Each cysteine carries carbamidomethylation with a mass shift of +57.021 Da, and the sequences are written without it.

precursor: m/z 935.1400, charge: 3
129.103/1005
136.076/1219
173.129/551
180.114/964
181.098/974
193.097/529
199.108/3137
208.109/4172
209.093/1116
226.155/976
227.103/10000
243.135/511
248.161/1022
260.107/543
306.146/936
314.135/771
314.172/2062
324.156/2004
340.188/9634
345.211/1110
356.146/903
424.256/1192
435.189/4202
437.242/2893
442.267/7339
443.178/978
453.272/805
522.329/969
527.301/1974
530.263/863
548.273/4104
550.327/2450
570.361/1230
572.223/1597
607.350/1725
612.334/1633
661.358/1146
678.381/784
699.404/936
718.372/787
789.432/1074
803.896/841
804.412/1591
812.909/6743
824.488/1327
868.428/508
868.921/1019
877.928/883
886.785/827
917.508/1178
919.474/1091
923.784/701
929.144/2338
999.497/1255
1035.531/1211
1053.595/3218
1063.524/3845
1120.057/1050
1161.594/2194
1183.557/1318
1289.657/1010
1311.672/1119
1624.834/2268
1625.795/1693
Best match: QPPELIGAMLEPTDEEPKEEKPPTK, 0.99
Molecular formula: C123H199N29O43S; Calculated monoisotopic mass: 2802.3997 Da; Intensity explained: 84%; Protein match: X antigen family member 2 (XAGE2, Q96GT9); Observed mass: 2802.398 Da; Residues whose order the peaks leave open: Q1-P2, P3-L5, G7-A8, M9-E11, P12-D14, P17-E19, T24-K25
Identified fragments: y1-H2O = 129.10, internal-PT-H2O = 181.10, internal-PT = 199.11, b2-H2O = 208.11, b2-NH3 = 209.09, internal-PK = 226.16, internal-PE = 227.10, internal-EL = 243.14, y2 = 248.16, internal-GAM = 260.11, b3-NH3 = 306.15, internal-PTD = 314.14, internal-PPE = 324.16, internal-PEL = 340.19, y3 = 345.21, internal-EEP = 356.15, y4-H2O = 424.26, b4-NH3 = 435.19, internal-PPEL = 437.24, y4 = 442.27, internal-EPTD = 443.18, internal-PELI = 453.27, y9++ = 527.30, b5-NH3 = 548.27, internal-PPELI = 550.33, y5 = 570.36, internal-PTDEE = 572.22, internal-PPELIG = 607.35, internal-PKEEK = 612.33, b6-NH3 = 661.36, b6 = 678.38, y6 = 699.40, b7-NH3 = 718.37, y14-H2O++ = 803.90, y14++ = 812.91, y15-H2O++ = 868.43, y15-NH3++ = 868.92, b9-H2O = 919.47, precursor-H2O+++ = 929.14, y17++ = 999.50, y9 = 1053.60, y19++ = 1063.52, y20++ = 1120.06, b11-H2O = 1161.59, y23++ = 1289.66, y11 = 1311.67, y14 = 1624.83

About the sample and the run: Sample organism: Homo sapiens. Ions fragmented via HCD.